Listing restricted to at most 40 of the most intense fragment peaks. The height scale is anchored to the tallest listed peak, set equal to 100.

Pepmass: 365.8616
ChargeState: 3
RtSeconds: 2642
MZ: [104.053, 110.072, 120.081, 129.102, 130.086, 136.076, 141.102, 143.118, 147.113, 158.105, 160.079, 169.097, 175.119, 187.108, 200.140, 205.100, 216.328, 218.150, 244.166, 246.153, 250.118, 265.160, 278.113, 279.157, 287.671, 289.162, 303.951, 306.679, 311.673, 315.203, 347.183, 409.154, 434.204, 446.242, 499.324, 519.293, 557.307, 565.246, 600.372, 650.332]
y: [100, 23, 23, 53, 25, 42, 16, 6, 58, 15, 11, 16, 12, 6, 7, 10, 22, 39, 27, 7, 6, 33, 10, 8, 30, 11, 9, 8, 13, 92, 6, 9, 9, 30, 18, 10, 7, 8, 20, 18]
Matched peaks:
ion	m/z
y1 +K	147.113
y2 +A	218.150
y3 +P	315.203
y3(2+)	158.105
y4 +M	446.242
b4	519.293
b5 +M	650.332
y1-H2O	129.102
y1-NH3	130.086
y2-H2O	200.140
internal PA-CO	141.102
internal PA	169.097
internal NY-CO	250.118
internal NY	278.113
internal NYM	409.154
imm. M	104.053
imm. Y	136.076
Interpretation: LKNYMMPAK
Probability correct: 0.99
Close rivals: none
Modifications: none
Monoisotopic mass: 1094.5617 Da
Error: +1.2 ppm
Intensity explained: 62%
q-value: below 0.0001
Protein: Leucine--tRNA ligase, cytoplasmic (Lars1, Q8BMJ2)

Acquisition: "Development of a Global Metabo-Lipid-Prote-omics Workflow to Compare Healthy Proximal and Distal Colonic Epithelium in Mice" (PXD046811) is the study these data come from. The sample under study is from Mus musculus. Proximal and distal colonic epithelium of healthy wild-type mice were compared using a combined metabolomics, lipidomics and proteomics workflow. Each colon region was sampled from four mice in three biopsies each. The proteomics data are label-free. Recorded for this sample: genotype: wild type; health: healthy. Protein cleavage by trypsin. Acquisition: HCD on Q Exactive HF-X.